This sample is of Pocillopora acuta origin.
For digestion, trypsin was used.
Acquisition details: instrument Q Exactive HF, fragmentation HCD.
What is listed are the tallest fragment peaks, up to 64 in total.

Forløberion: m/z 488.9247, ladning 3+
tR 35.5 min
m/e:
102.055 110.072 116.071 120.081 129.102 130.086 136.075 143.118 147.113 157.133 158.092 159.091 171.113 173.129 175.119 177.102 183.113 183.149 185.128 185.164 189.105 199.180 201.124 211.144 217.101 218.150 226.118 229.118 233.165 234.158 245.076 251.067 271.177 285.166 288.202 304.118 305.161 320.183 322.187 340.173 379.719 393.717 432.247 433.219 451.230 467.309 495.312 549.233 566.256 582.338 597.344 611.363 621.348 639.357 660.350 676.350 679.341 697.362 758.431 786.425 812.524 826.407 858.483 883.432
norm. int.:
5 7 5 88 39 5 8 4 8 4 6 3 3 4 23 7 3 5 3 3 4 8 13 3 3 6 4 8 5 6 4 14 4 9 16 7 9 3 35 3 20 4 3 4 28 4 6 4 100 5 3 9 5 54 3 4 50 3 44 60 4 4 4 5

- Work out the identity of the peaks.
  175.12 is y1; 322.19 is y2; 451.23 is y3; 226.12 is y3++; 566.26 is y4; 679.34 is y5; 340.17 is y5++; 826.41 is y6; 883.43 is y7; 697.36 is y12++; 285.17 is b3; 582.34 is b6; 639.36 is b7; 320.18 is b7++; 786.43 is b8; 393.72 is b8++; 158.09 is y1-NH3; 305.16 is y2-NH3; 433.22 is y3-H2O; 549.23 is y4-NH3; 621.35 is b7-H2O; 611.36 is a7; 758.43 is a8; 173.13 is internal-LS-CO; 183.11 is internal-LS-H2O; 183.15 is internal-PL-CO; 201.12 is internal-LS; 211.14 is internal-PL; 229.12 is internal-ID; 245.08 is internal-DE; 102.06 is imm. E; 120.08 is imm. F

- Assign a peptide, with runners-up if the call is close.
  AGRPLSGFIDEFR [0.99]